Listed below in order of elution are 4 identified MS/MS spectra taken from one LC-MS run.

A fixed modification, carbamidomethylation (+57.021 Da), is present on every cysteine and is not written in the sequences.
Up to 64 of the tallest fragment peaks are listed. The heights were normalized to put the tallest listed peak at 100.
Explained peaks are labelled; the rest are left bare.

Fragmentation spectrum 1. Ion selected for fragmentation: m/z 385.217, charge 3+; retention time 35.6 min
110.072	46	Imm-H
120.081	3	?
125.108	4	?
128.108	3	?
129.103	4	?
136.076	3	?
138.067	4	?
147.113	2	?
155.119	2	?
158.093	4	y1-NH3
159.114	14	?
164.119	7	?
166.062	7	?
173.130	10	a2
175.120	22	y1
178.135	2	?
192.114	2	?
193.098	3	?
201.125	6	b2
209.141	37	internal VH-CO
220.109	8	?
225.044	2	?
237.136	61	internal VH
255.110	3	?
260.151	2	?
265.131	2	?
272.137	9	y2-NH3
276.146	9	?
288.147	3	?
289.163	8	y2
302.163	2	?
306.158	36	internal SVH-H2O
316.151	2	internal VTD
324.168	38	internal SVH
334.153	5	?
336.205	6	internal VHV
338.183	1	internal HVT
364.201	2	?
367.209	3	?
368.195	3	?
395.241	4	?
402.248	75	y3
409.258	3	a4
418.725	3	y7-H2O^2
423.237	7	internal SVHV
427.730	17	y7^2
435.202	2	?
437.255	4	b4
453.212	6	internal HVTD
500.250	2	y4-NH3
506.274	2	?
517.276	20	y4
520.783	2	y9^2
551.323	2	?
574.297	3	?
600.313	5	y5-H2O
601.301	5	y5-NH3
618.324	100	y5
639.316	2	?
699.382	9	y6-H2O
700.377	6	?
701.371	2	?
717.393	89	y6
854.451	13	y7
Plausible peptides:
- LSVHVTDLNR (confident, 99%)
Mods: none
Organism: Homo sapiens
Neutral mass: 1152.629 Da

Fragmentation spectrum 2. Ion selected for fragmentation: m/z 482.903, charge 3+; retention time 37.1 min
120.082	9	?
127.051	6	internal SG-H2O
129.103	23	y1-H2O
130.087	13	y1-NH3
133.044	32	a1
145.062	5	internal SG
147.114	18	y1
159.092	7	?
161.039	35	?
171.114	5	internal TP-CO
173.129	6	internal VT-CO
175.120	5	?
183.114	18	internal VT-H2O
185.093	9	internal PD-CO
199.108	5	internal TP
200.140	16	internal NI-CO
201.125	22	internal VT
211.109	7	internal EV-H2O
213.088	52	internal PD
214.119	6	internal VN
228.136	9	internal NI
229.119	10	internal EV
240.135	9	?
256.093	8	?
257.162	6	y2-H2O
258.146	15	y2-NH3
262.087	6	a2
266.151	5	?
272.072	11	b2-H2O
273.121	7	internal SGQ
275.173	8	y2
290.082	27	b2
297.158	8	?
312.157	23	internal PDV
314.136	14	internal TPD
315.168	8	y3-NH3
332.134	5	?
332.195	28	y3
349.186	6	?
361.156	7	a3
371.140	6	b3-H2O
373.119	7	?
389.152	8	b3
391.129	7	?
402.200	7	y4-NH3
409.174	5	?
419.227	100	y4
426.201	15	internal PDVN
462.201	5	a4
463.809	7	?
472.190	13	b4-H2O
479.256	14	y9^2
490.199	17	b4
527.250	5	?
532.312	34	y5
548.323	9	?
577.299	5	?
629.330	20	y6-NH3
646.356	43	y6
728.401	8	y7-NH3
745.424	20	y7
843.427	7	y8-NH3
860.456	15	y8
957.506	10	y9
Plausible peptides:
- CEVTPDVNISGQK (confident, 99%)
Mods: only the fixed ones
Organism: Homo sapiens
Neutral mass: 1445.687 Da

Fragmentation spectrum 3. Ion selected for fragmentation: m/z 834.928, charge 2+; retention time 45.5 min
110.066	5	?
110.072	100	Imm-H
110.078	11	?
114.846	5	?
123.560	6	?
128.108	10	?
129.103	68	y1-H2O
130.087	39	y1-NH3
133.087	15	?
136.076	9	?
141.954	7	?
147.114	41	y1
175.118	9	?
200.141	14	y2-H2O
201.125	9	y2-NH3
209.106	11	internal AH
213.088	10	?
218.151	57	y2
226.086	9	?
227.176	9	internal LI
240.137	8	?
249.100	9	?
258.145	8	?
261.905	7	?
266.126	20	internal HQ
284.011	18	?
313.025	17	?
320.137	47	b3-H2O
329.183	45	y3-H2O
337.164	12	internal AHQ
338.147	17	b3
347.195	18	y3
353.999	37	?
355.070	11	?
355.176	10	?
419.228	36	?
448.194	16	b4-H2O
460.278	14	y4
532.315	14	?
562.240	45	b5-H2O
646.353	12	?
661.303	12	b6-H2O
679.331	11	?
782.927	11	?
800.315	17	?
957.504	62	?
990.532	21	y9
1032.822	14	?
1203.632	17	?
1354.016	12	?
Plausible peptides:
- EAHQNVAQMSLIEAK (confident, 99%)
Mods: none
Organism: Homo sapiens
Neutral mass: 1667.841 Da

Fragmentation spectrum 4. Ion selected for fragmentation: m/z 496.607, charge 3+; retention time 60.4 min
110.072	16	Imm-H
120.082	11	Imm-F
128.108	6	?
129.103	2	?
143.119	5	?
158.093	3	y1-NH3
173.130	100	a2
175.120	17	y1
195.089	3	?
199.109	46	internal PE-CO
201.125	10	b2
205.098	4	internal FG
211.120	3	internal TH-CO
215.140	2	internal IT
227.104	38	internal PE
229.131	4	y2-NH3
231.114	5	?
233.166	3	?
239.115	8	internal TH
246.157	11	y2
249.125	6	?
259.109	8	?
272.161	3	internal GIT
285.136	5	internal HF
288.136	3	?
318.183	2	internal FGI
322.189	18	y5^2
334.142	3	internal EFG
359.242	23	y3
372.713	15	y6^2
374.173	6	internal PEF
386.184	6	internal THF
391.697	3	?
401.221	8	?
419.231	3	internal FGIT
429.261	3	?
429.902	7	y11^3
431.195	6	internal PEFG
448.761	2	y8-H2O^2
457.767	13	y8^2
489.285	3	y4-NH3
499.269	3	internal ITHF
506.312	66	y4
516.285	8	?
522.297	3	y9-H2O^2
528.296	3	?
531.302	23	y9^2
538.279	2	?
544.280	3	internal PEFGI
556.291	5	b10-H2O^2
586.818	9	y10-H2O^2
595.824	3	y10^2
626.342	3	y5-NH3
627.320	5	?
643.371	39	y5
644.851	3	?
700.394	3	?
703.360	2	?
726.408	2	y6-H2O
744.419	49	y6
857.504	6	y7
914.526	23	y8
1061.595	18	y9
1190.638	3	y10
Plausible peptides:
- SLPEFGITHFIAR (confident, 99%)
Mods: none
Organism: Homo sapiens
Neutral mass: 1486.799 Da

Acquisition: Organism: Homo sapiens. Tandem mass spectra were obtained by HCD.